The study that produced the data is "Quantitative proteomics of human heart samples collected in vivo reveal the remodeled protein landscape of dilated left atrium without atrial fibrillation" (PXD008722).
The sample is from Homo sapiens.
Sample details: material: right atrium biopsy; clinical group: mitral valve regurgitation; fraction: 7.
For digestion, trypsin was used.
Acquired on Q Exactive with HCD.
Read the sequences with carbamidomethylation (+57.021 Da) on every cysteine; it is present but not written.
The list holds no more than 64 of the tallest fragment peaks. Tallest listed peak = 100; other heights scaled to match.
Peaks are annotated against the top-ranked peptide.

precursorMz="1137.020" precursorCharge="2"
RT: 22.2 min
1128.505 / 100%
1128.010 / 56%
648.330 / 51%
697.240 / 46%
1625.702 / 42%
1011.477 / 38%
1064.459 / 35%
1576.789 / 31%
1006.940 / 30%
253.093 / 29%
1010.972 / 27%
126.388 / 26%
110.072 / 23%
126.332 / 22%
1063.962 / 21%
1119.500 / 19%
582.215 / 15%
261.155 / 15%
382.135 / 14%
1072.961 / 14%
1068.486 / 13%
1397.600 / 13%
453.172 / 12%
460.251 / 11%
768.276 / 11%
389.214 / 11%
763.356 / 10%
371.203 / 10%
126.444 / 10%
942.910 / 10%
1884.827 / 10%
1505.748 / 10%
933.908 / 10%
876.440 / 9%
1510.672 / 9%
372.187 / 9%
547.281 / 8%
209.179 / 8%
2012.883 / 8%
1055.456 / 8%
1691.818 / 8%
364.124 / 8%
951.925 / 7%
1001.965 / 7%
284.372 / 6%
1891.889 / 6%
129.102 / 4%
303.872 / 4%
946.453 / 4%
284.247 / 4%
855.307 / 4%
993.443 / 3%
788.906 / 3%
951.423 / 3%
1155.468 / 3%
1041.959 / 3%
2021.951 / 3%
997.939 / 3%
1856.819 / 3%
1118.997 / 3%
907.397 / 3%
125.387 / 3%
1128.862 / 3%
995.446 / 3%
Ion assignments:
- imm H, 110.072
- y1-H2O, 129.102
- b2, 253.093
- y2, 261.155
- b3-H2O, 364.124
- y3-H2O, 371.203
- y3-NH3, 372.187
- b3, 382.135
- y3, 389.214
- b4, 453.172
- y4, 460.251
- y5, 547.281
- b5, 582.215
- y6, 648.330
- b6, 697.240
- y7, 763.356
- b7, 768.276
- y15^2+, 788.906
- b8, 855.307
- y8, 876.440
- b17^2+, 907.397
- b18-H2O^2+, 933.908
- b18^2+, 942.910
- y18^2+, 946.453
- b19-H2O^2+, 997.939
- y19-H2O^2+, 1001.965
- b19^2+, 1006.940
- y19^2+, 1010.972
- y19^2+ 13C, 1011.477
- b20-NH3^2+, 1055.456
- b20^2+, 1063.962
- b20^2+ 13C, 1064.459
- y20^2+, 1068.486
- precursor-H2O^2+, 1128.010
- precursor-NH3^2+, 1128.505
- b11, 1155.468
- b13, 1397.600
- y14, 1505.748
- b14, 1510.672
- y15, 1576.789
- b15, 1625.702
- y16, 1691.818
- a18, 1856.819
- b18, 1884.827
- y18, 1891.889
- b19, 2012.883
Interpretation: HDEAEDASSGRLEIDTSAQNK (prob. 0.99)
Modified residues: none; Theoretical neutral mass: 2272.0204 Da; Bonds covered: 17 of 20; From protein: Bone morphogenetic protein 10 (BMP10, O95393); Protein positions: 228-248; Order taken from the database: S9-R11, L12-E13